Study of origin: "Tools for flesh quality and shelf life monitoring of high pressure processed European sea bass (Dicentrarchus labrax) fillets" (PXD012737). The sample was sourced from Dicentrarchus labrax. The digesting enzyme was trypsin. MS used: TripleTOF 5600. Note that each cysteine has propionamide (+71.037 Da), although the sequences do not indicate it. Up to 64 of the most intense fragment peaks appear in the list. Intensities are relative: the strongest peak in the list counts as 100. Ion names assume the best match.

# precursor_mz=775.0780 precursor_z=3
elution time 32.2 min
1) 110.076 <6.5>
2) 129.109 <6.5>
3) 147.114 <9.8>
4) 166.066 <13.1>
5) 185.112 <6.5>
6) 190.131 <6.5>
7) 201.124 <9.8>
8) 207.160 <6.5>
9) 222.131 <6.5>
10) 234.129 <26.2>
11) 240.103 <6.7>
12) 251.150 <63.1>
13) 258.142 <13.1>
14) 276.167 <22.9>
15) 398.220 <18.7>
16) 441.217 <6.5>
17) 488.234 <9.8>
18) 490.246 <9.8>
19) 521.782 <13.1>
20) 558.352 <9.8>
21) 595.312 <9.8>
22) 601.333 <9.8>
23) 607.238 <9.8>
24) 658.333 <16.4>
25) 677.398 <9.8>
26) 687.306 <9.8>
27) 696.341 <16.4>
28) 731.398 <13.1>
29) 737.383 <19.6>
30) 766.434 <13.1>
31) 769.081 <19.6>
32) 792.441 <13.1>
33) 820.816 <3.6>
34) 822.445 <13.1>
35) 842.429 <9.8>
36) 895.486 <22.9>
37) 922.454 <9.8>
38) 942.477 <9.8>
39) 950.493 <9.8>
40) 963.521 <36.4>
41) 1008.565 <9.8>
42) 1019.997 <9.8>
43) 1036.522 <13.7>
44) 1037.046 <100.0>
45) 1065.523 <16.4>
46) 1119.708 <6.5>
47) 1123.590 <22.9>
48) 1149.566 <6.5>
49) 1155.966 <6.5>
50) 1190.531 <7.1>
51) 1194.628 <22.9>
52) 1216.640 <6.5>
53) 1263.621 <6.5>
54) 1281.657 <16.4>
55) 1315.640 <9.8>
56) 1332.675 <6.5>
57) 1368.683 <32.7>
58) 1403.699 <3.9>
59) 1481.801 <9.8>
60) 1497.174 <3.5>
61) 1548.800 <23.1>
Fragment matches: 147.114 (y1), 201.124 (int(LS)), 251.150 (b2), 258.142 (y2-H2O), 398.220 (b3), 521.782 (b10^2), 658.333 (b13^2), 696.341 (b7-H2O), 737.383 (y20^3), 766.434 (y6), 769.081 (prec-H2O^3), 895.486 (y7), 963.521 (y18^2), 1008.565 (y8), 1037.046 (y19^2), 1123.590 (y9), 1194.628 (y10), 1281.657 (y11), 1315.640 (b13), 1368.683 (y12), 1481.801 (y13)
ID: IHFGTTGKLSSADIETYLLEK (secure, 99%)
Modified residues: none
Formula: C105H167N25O34
Precursor error: +0.6 ppm
Intensity explained: 56%
Cleavages seen: 12 of 20
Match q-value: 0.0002
Neutral mass: 2322.212 Da
Residues whose order the peaks leave open: G4-K8, T16-E20